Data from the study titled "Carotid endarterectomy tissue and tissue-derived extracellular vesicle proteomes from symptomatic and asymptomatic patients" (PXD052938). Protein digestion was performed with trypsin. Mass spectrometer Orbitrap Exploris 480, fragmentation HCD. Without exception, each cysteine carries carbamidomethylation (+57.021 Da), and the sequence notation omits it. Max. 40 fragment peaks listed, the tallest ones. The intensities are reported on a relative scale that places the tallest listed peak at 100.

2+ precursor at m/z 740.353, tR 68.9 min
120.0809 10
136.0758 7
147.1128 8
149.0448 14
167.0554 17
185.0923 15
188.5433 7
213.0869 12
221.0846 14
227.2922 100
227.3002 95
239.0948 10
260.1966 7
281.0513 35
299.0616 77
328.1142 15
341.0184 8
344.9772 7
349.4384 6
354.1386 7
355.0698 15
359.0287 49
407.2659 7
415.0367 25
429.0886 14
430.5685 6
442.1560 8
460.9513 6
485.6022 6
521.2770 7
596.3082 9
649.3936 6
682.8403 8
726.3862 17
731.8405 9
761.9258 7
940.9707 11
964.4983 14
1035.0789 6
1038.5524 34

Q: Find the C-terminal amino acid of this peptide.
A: That is lysine (K).

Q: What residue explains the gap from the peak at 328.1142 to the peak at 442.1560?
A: With a residue mass of 114.0429, asparagine (N) matches the gap of 114.0418.

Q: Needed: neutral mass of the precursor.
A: 1478.691 Da, found by subtracting 1.00728 from the m/z and multiplying the difference by 2.

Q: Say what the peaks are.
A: 147.1128 (y1 +K) | 260.1966 (y2 +L) | 407.2659 (y3 +F) | 649.3936 (y5 +LE) | 1038.5524 (y8 +PEY) | 682.8403 (y11²⁺ +PDN) | 213.0869 (b2 +DP) | 328.1142 (b3 +D) | 442.1560 (b4 +N) | 185.0923 (a2) | 731.8405 (parent-NH3²⁺) | 120.0809 (immonium F) | 136.0758 (immonium Y)

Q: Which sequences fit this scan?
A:
* DPDNPEYLEFLK (prob. 0.99)

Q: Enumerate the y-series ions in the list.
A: y1, y2, y3, y5, y8 and y11.

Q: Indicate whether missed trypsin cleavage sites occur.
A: There are none.

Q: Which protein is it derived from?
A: Atrial natriuretic peptide receptor 1 (NPR1, P16066), residues 316 to 327.

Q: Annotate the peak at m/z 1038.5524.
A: The ion at m/z 1038.5524 is y8, corresponding to the last 8 residues (PEYLEFLK), charge 1+.